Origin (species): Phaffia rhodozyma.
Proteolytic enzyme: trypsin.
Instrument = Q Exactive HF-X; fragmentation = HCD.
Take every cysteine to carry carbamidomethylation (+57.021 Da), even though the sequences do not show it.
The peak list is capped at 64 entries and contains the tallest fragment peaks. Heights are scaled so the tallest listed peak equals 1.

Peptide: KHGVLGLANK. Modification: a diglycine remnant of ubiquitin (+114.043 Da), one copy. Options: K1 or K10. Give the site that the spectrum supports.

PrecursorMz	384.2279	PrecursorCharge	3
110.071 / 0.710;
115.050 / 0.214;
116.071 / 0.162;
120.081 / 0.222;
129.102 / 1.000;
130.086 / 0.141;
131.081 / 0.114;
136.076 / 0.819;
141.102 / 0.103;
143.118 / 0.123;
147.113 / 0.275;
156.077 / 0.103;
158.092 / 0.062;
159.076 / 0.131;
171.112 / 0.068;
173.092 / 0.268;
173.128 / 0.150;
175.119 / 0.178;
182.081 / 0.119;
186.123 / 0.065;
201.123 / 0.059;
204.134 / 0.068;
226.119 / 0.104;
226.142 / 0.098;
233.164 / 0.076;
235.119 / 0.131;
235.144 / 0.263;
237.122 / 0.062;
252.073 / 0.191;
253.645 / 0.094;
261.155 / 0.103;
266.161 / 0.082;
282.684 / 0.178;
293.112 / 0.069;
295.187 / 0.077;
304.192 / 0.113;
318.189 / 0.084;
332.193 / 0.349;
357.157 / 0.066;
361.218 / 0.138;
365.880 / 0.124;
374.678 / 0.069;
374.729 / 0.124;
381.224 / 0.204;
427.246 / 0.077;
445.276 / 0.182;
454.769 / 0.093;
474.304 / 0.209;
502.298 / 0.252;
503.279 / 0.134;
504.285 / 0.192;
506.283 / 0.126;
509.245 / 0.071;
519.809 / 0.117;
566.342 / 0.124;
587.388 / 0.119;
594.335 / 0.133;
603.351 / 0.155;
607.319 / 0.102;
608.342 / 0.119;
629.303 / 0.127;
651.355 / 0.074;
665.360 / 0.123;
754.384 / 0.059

Checked against y(1) at 147.113, y(3) at 332.193 and y(5) at 502.298: K1 fits, no fit for K10. The position is K1, as in K(+114.04)HGVLGLANK.

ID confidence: 99%
Annotated peaks: 110.071 H immonium | 129.102 y(1)-H2O | 130.086 y(1)-NH3 | 131.081 y(2) 2+ | 147.113 y(1) | 261.155 y(2) | 332.193 y(3) | 445.276 y(4) | 454.769 y(9) 2+ | 502.298 y(5)